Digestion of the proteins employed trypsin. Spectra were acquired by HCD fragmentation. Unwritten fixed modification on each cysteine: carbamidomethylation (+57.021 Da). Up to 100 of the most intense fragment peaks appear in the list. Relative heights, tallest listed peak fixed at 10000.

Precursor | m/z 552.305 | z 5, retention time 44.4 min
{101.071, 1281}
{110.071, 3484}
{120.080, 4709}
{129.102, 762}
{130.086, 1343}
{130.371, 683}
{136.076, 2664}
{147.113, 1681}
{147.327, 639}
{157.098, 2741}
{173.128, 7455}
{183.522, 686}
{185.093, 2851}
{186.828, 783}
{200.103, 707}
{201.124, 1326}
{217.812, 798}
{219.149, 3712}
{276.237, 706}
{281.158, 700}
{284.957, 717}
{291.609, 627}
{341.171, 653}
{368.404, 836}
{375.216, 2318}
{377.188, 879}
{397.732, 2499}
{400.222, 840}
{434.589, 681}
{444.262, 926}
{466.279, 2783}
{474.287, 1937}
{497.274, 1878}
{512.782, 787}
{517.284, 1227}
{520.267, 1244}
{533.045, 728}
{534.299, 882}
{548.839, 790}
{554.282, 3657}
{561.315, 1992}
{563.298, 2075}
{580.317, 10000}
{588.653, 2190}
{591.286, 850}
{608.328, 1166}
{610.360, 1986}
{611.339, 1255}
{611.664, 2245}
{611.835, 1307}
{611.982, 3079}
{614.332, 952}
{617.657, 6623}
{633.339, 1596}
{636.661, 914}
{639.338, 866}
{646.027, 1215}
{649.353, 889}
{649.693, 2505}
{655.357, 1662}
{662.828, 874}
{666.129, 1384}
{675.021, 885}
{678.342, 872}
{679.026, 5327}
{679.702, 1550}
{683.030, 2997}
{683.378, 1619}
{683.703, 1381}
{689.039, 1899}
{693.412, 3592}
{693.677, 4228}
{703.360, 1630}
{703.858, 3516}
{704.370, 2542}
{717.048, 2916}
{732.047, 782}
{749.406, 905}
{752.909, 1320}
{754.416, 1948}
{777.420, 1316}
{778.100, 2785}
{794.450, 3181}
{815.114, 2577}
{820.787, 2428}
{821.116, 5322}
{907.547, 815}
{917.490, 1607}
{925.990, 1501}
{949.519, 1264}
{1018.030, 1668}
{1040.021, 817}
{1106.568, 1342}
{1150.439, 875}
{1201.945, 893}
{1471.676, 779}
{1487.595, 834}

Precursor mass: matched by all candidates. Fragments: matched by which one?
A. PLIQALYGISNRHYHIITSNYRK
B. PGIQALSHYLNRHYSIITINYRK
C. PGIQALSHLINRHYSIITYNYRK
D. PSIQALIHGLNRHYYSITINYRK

Option D: PSIQALIHGLNRHYYSITINYRK. Matched b and y ions by option: 4 for A, 11 for B, 6 for C and 24 for D.

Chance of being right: 99%
Peaks accounted for: 147.113 y1, 466.279 y3, 580.317 y4, 693.412 y5, 794.450 y6, 397.732 y6²⁺, 907.547 y7, 614.332 y14³⁺, 949.519 y15²⁺, 633.339 y15³⁺, 1018.030 y16²⁺, 679.026 y16³⁺, 754.416 y18³⁺, 778.100 y19³⁺, 820.787 y20³⁺, 185.093 b2, 497.274 b5, 610.360 b6, 534.299 b14³⁺, 588.653 b15³⁺, 925.990 b16²⁺, 617.657 b16³⁺, 655.357 b17³⁺, 689.039 b18³⁺, 129.102 y1-H2O, 130.086 y1-NH3, 563.298 y4-NH3, 777.420 y6-NH3, 917.490 b16-NH3²⁺, 157.098 a2, 173.128 SI-CO internal, 200.103 QA internal, 201.124 SI internal, 400.222 SIQA internal, 101.071 Q immonium, 110.071 H immonium, 136.076 Y immonium, 821.116 y20³⁺ iso1